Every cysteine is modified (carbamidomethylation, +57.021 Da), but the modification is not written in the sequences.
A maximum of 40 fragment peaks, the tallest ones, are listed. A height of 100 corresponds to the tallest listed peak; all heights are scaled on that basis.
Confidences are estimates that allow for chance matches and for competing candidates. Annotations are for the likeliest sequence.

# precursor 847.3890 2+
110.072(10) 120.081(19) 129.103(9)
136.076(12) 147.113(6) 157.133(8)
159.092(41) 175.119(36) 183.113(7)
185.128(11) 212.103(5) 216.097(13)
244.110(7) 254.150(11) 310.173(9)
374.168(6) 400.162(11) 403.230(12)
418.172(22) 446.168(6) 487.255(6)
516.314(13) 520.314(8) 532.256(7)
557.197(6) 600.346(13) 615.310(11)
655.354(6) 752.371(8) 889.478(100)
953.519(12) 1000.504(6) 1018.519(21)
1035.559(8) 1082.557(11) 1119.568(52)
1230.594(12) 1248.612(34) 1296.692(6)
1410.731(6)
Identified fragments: 120.081 -> imm. F; 159.092 -> imm. W; 175.119 -> y1; 244.110 -> internal-GW; 374.168 -> internal-EPF; 403.230 -> y3; 418.172 -> a4; 446.168 -> b4; 487.255 -> internal-PFEL; 516.314 -> y4; 557.197 -> b5-H2O; 889.478 -> y7; 1000.504 -> y8-H2O; 1018.519 -> y8; 1119.568 -> y9; 1230.594 -> y10-H2O; 1248.612 -> y10
Call: SDGWETEPFELVER 99%
Mods: none
Monoisotopic mass: 1692.7631 Da
Bond coverage: 7 of 13

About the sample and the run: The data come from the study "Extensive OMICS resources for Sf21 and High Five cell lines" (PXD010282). The study's record names Spodoptera frugiperda and Trichoplusia ni. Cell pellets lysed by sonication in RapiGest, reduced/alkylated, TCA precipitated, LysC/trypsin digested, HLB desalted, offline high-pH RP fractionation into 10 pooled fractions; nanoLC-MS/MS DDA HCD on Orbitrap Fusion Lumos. Sample conditions: strain: Sf21; material: cells; extract: tryptic peptides, high pH reversed-phase prefractionated; method: MaxQuant Andromeda peak list, HCD FTMS. Proteolytic enzyme: trypsin. Fragments with a clear isotope pattern were recalculated as singly charged ions.